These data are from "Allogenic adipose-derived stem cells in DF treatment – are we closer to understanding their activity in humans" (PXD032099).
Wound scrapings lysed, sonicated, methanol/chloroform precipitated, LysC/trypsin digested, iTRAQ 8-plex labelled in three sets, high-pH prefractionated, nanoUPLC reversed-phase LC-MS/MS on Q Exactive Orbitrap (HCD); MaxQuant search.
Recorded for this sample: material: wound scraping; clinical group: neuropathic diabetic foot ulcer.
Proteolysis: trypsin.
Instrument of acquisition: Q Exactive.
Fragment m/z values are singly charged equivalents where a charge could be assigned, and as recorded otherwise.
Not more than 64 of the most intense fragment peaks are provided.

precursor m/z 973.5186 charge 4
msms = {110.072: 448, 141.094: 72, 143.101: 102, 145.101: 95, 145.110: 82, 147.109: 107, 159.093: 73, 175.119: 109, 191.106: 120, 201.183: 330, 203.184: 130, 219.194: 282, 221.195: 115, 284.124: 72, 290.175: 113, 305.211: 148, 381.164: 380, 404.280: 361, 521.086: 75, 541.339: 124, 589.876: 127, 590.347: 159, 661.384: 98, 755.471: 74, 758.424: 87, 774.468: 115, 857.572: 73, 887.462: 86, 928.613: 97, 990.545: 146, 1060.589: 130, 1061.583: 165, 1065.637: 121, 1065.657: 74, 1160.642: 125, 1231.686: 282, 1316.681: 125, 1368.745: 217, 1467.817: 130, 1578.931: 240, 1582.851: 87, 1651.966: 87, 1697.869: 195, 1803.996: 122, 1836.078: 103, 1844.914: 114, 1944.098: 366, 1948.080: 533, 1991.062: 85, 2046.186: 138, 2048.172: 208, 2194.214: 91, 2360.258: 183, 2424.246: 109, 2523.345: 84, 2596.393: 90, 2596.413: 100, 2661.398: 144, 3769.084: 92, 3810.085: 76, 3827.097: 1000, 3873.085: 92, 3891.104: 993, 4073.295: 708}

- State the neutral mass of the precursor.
  A neutral mass of 3890.045 Da follows from (m/z − 1.00728) × 4.

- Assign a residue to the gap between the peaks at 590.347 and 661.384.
  A residue mass of 71.037, that of alanine (A), matches the observed gap of 71.037.

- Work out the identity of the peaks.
  y1: 175.119
y4: 857.572
y6: 1065.657
y7(2+): 589.876
y12: 1651.966
y14: 1836.078
y17: 2194.214
y19: 2424.246
y20: 2523.345
y21(3+): 887.462
b1: 404.280
b3: 590.347
b4: 661.384
b5: 774.468
b7: 990.545
b8: 1061.583
b9: 1160.642
b10: 1231.686
b11: 1368.745
b12: 1467.817
b13: 1582.851
b14: 1697.869
b15: 1844.914
y19-64: 2360.258
y21-64: 2596.393
imm. H: 110.072
cleaved tag: 305.211

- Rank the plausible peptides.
  [+304.2054]-VADALTN[+0.9840]AVAHVDDM[+15.9949]PNALSALSDLHAHK[+304.2054]LR
ID confidence: 95%

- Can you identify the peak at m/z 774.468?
  Ion: b5. m/z: 774.468. Corresponds to the first 5 residues (VADAL), charge 1+.

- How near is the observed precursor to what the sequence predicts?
  Error -3.0 ppm vs. calculated m/z 973.5215.

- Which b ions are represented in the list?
  b1, b3, b4, b5, b7, b8, b9, b10, b11, b12, b13, b14 and b15.

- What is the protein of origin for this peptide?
  Hemoglobin subunit alpha (HBA1, P69905), residues 63 to 93.